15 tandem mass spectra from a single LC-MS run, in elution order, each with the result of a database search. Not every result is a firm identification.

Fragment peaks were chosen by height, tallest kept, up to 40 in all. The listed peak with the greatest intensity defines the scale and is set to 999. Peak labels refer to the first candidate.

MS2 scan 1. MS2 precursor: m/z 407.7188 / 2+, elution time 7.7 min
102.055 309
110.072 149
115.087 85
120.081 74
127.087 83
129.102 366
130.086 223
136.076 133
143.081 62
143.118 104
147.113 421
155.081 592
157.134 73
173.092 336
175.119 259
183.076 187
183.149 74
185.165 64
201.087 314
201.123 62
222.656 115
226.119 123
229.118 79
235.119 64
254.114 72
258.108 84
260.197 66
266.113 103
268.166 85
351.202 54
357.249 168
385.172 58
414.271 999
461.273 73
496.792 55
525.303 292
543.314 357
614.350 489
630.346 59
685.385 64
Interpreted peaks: 147.113 is y(1) +K, 260.197 is y(2) +L, 357.249 is y(3) +P, 414.271 is y(4) +G, 543.314 is y(5) +E, 614.350 is y(6) +A, 685.385 is y(7) +A, 201.087 is b(2) +EA, 129.102 is y(1)-H2O, 130.086 is y(1)-NH3, 525.303 is y(5)-H2O, 183.076 is b(2)-H2O, 254.114 is b(3)-H2O, 102.055 is a(1), 173.092 is a(2), 115.087 is int. AA-CO, 127.087 is int. GP-CO, 143.081 is int. AA, 155.081 is int. GP, 258.108 is int. AEG, 268.166 is int. GPL
ID: EAAEGPLK (99%)
PTMs: none
Neutral mass: 813.423 Da
Residues the ladder does not order: none

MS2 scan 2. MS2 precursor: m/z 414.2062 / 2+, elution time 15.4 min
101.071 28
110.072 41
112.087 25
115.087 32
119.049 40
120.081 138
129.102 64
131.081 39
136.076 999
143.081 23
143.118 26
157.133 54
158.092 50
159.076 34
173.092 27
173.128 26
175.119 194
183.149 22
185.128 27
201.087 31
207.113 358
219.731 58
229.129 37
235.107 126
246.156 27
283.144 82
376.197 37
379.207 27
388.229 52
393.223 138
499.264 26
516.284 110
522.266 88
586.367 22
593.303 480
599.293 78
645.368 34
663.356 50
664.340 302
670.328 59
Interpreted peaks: 175.119 is y(1) +R, 246.156 is y(2) +A, 393.223 is y(3) +F, 522.266 is y(4) +E, 593.303 is y(5) +A, 664.340 is y(6) +A, 235.107 is b(2) +YA, 158.092 is y(1)-NH3, 229.129 is y(2)-NH3, 376.197 is y(3)-NH3, 207.113 is a(2), 115.087 is int. AA-CO, 143.081 is int. AA, 173.092 is int. AE-CO, 201.087 is int. AE, 112.087 is Imm-R-NH3, 120.081 is Imm-F, 136.076 is Imm-Y
ID: YAAEFAR (95%)
PTMs: none
Neutral mass: 826.398 Da
Residues the ladder does not order: none

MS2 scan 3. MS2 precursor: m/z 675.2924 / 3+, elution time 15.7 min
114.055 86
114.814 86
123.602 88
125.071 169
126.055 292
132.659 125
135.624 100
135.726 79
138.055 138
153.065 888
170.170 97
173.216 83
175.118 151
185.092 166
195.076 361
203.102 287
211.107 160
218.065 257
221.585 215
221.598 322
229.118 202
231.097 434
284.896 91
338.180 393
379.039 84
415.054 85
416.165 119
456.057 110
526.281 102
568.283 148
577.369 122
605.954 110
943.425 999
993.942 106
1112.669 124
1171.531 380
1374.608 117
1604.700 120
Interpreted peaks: none
ID: no reliable match
Neutral mass: 2022.855 Da

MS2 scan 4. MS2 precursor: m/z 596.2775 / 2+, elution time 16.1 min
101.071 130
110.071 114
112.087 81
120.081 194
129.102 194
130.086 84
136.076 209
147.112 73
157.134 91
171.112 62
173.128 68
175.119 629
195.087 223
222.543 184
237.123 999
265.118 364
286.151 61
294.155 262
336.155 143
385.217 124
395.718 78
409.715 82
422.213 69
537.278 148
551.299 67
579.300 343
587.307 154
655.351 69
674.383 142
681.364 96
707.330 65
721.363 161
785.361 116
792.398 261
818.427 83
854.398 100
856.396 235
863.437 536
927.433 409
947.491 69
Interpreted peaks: 175.119 is y(1) +R, 537.278 is y(4) +SFQ, 785.361 is y(6) +TM(ox), 856.396 is y(7) +A, 927.433 is y(8) +A, 265.118 is b(2) +TY, 336.155 is b(3) +A, 286.151 is y(2)-NH3, 721.363 is y(6)-CH4SO, 792.398 is y(7)-CH4SO, 863.437 is y(8)-CH4SO, 237.123 is a(2), 101.071 is Imm-Q, 112.087 is Imm-R-NH3, 120.081 is Imm-F, 136.076 is Imm-Y
ID: TYAATM(ox)SFQR (85%); else something unlisted (15%)
PTMs: oxidation on M6
Neutral mass: 1190.540 Da
Residues the ladder does not order: T1-Y2, T5-M6, S7-Q9

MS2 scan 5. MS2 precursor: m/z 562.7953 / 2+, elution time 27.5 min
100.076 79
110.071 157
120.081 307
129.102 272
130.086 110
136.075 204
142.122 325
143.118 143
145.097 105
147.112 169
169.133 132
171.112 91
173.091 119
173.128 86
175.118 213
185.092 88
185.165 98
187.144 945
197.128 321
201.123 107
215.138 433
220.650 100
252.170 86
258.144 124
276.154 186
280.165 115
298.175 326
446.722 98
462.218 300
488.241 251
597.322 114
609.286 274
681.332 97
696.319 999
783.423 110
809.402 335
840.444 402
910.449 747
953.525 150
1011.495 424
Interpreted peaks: 147.112 is y(1) +K, 276.154 is y(2) +E, 462.218 is y(4) +GE, 609.286 is y(5) +F, 696.319 is y(6) +S, 809.402 is y(7) +I, 910.449 is y(8) +T, 1011.495 is y(9) +T, 215.138 is b(2) +IT, 129.102 is y(1)-H2O, 130.086 is y(1)-NH3, 258.144 is y(2)-H2O, 446.722 is y(8)-H2O^2, 197.128 is b(2)-H2O, 298.175 is b(3)-H2O, 187.144 is a(2), 173.128 is int. IS-CO, 201.123 is int. IS, 120.081 is Imm-F
ID: ITTISFGEEK (99%)
PTMs: none
Neutral mass: 1123.576 Da
Residues the ladder does not order: G7-E8

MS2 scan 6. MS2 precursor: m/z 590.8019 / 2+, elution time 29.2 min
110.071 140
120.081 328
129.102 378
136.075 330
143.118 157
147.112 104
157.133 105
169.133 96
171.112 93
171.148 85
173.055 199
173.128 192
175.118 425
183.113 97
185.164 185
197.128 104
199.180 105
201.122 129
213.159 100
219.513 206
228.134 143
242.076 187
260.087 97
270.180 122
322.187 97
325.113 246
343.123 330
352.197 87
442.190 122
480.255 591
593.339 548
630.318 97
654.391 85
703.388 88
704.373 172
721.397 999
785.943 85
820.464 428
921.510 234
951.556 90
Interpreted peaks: 175.118 is y(1) +R, 322.187 is y(2) +F, 480.255 is y(4) +GT, 820.464 is y(7) +IQV, 921.510 is y(8) +T, 173.055 is b(2) +DG, 260.087 is b(3) +S, 242.076 is b(3)-H2O, 343.123 is b(4)-H2O, 120.081 is Imm-F
ID: DGSTIQVGTFR (95%)
PTMs: none
Neutral mass: 1179.589 Da
Residues the ladder does not order: D1-G2, I5-V7, G8-T9

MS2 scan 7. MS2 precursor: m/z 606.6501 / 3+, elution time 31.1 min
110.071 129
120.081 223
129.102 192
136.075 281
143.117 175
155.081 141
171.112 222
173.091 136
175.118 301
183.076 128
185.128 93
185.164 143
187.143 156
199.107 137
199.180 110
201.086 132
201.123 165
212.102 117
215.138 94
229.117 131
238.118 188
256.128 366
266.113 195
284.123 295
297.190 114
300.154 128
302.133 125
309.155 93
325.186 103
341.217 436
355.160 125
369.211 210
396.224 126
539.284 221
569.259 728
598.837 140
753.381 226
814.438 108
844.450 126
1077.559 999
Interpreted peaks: 175.118 is y(1) +R, 569.259 is y(4) +PHC(cam), 753.381 is y(6) +AI, 1077.559 is y(10), 539.284 is y(10)^2, 201.086 is b(2) +EA, 302.133 is b(3) +T, 183.076 is b(2)-H2O, 284.123 is b(3)-H2O, 355.160 is b(4)-H2O, 173.091 is a(2), 143.117 is int. GI-CO, 155.081 is int. PG, 171.112 is int. GI, 185.128 is int. IA, 199.107 is int. PT, 212.102 is int. PGG, 238.118 is int. PTG-H2O, 256.128 is int. PTG, 325.186 is int. GIPG, 369.211 is int. PTGI, 396.224 is int. PGGIA, 110.071 is Imm-H
ID: EATAPTGIPGGIAIPHC(cam)R (90%)
PTMs: carbamidomethylation on C17
Neutral mass: 1816.928 Da
Residues the ladder does not order: E1-A2, A4-I8, P9-I12, A13-I14, P15-C17

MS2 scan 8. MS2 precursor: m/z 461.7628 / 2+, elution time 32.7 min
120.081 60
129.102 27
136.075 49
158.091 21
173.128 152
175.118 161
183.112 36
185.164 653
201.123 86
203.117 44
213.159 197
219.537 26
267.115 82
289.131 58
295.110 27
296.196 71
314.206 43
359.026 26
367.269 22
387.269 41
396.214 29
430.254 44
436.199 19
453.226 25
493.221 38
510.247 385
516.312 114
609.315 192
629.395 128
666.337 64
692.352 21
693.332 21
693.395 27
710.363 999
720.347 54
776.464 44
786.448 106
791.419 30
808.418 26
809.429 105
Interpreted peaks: 175.118 is y(1) +R, 453.226 is y(3) +FM, 510.247 is y(4) +G, 609.315 is y(5) +V, 710.363 is y(6) +T, 809.429 is y(7) +V, 213.159 is b(2) +LV, 314.206 is b(3) +T, 158.091 is y(1)-NH3, 289.131 is y(2)-NH3, 436.199 is y(3)-NH3, 493.221 is y(4)-NH3, 692.352 is y(6)-H2O, 693.332 is y(6)-NH3, 791.419 is y(7)-H2O, 396.214 is y(7)-H2O^2, 296.196 is b(3)-H2O, 185.164 is a(2), 173.128 is int. VT-CO, 183.112 is int. VT-H2O, 201.123 is int. VT, 120.081 is Imm-F
ID: LVTVGFMR (98%)
PTMs: none
Neutral mass: 921.511 Da
Residues the ladder does not order: F6-M7

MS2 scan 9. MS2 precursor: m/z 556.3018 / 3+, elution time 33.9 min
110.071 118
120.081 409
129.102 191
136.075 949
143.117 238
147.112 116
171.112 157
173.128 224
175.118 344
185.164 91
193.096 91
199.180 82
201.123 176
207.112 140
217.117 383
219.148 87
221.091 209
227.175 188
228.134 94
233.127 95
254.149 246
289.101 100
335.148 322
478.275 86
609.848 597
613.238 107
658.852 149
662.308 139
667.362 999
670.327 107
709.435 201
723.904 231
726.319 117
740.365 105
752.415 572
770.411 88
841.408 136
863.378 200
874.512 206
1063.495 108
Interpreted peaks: 175.118 is y(1) +R, 478.275 is b(5), 740.365 is b(7) +DF, 841.408 is b(8) +T, 185.164 is a(2), 110.071 is Imm-H, 120.081 is Imm-F
ID: VLAHGDFTPDQVLVR (50%); else something unlisted (50%)
Neutral mass: 1665.884 Da

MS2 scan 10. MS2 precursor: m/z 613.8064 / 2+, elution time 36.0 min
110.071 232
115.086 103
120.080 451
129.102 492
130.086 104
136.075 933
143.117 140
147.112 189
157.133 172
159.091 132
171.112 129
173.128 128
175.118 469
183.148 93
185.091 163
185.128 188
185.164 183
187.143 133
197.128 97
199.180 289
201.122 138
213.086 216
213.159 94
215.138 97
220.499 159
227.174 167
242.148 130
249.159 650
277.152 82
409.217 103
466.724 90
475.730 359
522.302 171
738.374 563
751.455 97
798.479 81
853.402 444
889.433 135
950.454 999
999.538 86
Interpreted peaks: none
ID: not identified
Neutral mass: 1225.598 Da

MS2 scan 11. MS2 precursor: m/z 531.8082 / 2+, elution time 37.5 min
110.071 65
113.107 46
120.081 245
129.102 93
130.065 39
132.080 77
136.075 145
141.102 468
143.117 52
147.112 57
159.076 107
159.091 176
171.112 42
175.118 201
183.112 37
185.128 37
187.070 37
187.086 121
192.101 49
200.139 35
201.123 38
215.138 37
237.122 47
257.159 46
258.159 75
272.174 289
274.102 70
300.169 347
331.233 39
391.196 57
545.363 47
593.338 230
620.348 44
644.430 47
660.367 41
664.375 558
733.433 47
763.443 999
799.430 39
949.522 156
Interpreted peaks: 175.118 is y(1) +R, 593.338 is y(5), 664.375 is y(6) +A, 763.443 is y(7) +V, 949.522 is y(8) +W, 300.169 is b(2) +IW, 257.159 is y(2)-NH3, 272.174 is a(2), 143.117 is int. VA-CO, 171.112 is int. VA, 391.196 is int. VAGY, 136.075 is Imm-Y, 159.091 is Imm-W
ID: IWVAGYVVR (90%)
PTMs: none
Neutral mass: 1061.602 Da
Residues the ladder does not order: G5-V8

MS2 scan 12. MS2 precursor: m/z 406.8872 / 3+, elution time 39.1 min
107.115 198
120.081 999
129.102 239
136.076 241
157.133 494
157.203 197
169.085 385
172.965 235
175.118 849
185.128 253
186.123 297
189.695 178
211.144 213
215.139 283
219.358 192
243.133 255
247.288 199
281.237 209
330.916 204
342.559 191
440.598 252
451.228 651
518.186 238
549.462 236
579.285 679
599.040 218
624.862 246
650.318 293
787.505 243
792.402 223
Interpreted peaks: none
ID: unknown
Neutral mass: 1217.640 Da

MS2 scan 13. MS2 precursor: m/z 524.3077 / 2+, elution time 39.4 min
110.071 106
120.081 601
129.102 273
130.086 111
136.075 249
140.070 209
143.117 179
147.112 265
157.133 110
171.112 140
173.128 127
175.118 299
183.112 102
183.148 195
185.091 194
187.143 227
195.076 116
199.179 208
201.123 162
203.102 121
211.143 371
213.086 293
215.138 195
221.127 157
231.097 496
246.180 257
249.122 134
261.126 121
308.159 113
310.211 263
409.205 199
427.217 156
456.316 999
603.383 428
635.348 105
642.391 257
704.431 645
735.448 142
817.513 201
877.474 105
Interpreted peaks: 147.112 is y(1) +K, 246.180 is y(2) +V, 456.316 is y(4) +PL, 603.383 is y(5) +F, 704.431 is y(6) +T, 817.513 is y(7) +I, 231.097 is b(2) +ET, 129.102 is y(1)-H2O, 130.086 is y(1)-NH3, 213.086 is b(2)-H2O, 427.217 is b(4)-H2O, 203.102 is a(2), 183.148 is int. PL-CO, 187.143 is int. TI-CO, 211.143 is int. PL, 215.138 is int. TI, 221.127 is int. TF-CO, 249.122 is int. TF, 310.211 is int. PLV, 120.081 is Imm-F
ID: ETITFPLVK (98%)
PTMs: none
Neutral mass: 1046.601 Da
Residues the ladder does not order: E1-T2, P6-L7

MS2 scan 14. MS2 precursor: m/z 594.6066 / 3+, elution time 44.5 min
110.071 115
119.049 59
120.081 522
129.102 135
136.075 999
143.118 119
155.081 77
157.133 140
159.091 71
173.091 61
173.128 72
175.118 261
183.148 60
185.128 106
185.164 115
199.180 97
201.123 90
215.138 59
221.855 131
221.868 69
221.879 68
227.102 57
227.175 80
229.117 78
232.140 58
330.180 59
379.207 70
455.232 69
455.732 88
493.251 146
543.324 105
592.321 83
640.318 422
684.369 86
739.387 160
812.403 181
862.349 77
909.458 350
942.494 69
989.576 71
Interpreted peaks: none
ID: unknown
Neutral mass: 1780.798 Da

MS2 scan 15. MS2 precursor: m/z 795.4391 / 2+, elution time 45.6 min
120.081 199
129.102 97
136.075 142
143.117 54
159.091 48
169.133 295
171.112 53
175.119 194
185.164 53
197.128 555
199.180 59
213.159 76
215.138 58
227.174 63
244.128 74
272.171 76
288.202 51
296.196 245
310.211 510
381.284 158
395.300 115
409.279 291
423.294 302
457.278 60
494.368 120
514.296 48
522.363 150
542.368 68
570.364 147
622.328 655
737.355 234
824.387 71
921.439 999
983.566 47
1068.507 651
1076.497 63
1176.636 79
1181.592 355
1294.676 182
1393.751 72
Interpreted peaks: none
ID: no confident match
Neutral mass: 1588.864 Da

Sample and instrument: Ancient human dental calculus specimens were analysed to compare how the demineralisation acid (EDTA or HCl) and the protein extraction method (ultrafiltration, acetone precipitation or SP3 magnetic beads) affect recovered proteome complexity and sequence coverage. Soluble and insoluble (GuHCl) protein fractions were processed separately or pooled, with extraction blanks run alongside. Conditions of this sample: organism: Homo sapiens; material: ancient dental calculus; protein fraction: insoluble (GuHCl). Digestion was done with trypsin.